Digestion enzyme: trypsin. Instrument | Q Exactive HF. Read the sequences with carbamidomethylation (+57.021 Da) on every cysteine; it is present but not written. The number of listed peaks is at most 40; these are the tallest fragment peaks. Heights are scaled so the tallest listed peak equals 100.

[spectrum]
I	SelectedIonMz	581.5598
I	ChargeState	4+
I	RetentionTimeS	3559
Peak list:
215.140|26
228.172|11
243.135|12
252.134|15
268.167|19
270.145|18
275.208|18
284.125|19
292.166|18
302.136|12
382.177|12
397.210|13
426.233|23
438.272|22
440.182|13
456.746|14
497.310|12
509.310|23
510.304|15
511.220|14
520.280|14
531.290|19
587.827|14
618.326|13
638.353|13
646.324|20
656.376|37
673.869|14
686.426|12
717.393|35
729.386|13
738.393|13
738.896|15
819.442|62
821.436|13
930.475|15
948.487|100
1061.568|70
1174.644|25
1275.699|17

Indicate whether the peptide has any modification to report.
Negative.

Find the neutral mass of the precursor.
With 1.00728 as the proton mass, (m/z − 1.00728) × 4 = 2322.210 Da.

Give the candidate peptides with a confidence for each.
VKPTAYGMEATLIEYFAYKK
Chance of being right: 99%
Could also be: n/a

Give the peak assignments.
275.208	y2
438.272	y3
509.310	y4
656.376	y5
819.442	y6
948.487	y7
1061.568	y8
531.290	y8^2
1174.644	y9
587.827	y9^2
1275.699	y10
638.353	y10^2
673.869	y11^2
738.393	y12^2
228.172	b2
497.310	b5
717.393	b7
930.475	y7-H2O
729.386	y12-H2O^2
215.140	TL internal
243.135	IE internal
252.134	PTA-H2O internal
270.145	PTA internal
284.125	EAT-H2O internal
292.166	YK internal
302.136	EAT internal
382.177	YFA internal
440.182	EYF internal
511.220	EYFA internal
738.896	y12^2 iso1

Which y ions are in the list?
y2, y3, y4, y5, y6, y7, y8, y9, y10, y11 and y12.